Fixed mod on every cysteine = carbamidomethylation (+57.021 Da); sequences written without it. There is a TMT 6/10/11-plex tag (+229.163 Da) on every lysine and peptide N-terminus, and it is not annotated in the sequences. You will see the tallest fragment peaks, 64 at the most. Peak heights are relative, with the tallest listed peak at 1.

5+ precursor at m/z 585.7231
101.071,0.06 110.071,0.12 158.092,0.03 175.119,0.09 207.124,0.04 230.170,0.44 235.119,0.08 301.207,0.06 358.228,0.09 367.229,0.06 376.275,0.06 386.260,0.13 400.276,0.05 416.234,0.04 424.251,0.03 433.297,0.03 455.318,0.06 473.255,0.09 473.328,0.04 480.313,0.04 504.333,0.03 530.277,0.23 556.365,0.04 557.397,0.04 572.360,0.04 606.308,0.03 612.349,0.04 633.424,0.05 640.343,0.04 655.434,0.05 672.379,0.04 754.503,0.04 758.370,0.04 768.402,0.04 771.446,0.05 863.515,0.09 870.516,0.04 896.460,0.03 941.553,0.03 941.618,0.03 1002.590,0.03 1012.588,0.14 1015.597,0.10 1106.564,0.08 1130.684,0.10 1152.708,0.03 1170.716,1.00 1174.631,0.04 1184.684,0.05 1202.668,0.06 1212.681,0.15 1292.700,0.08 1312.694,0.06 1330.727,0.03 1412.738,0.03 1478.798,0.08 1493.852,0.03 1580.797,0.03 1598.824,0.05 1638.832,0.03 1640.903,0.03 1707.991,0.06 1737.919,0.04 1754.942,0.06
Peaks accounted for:
| m/z | ion |
|---|---|
| 101.071 | immonium Q |
| 110.071 | immonium H |
| 230.170 | tag ion |
| 358.228 | b1+ |
| 376.275 | y1+ |
| 473.255 | b2+ |
| 530.277 | b3+ |
| 633.424 | y3+ |
| 758.370 | b5+ |
| 863.515 | y5+ |
| 1184.684 | a7+ |
| 1212.681 | b7+ |
| 1292.700 | y9+ |
| 1478.798 | y11+ |
| 1598.824 | y12-NH3+ |
Assignment: QDGPMPKPHSVSLNDTETRK (near certain)
Monoisotopic mass: 2923.5794 Da | Backbone bonds with an ion: 10 of 19 | Observed mass: 2923.579 Da | Residues whose order the peaks leave open: P4-M5, P6-K7, P8-H9, S10-V11, S12-D15, T16-E17, T18-R19

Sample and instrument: The sample was obtained from Homo sapiens. The sample: material: esophageal biopsy; multiplexed: Barrett's esophagus, paired adjacent normal and non-Barrett's control biopsies. Protease: trypsin. The instrument used was Q Exactive HF-X. The peak lists were processed by MaxQuant, which moves fragments of known charge to their 1+ m/z.